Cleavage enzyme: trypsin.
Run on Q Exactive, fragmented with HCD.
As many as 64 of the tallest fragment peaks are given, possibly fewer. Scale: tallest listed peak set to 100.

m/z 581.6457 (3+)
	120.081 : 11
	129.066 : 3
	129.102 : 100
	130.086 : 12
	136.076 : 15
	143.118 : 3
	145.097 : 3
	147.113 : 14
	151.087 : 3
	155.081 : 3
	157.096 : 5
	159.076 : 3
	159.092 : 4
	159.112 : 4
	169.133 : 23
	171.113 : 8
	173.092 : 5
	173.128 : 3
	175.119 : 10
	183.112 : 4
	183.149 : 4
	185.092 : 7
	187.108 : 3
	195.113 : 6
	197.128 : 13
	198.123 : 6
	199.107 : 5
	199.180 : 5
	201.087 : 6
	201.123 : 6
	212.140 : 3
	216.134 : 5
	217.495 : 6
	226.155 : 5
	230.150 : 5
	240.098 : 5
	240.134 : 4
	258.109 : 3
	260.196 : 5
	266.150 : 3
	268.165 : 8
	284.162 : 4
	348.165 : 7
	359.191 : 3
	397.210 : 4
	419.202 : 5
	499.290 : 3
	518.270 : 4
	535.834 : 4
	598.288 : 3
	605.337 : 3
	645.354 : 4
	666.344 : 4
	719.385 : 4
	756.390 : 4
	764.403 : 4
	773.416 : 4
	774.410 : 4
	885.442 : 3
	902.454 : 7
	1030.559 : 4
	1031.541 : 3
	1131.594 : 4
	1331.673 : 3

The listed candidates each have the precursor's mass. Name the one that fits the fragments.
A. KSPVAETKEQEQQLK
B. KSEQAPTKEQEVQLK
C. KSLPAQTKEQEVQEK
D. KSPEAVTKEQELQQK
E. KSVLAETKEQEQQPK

Choice A, KSPVAETKEQEQQLK.

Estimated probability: 99%
Marked peaks: y1-H2O+ 129.102, y1-NH3+ 130.086, y1+ 147.113, b3++ 157.096, b2-H2O+ 198.123, b2-NH3+ 199.107, b2+ 216.134, y2+ 260.196, int SPV-H2O 266.150, int PVA 268.165, int SPV 284.162, int ETK 359.191, int PVAE 397.210, y4-NH3+ 499.290, y5+ 645.354, y11++ 666.344, y6-NH3+ 756.390, y13++ 764.403, y6+ 773.416, y7+ 902.454, y8+ 1030.559, y9+ 1131.594, y11+ 1331.673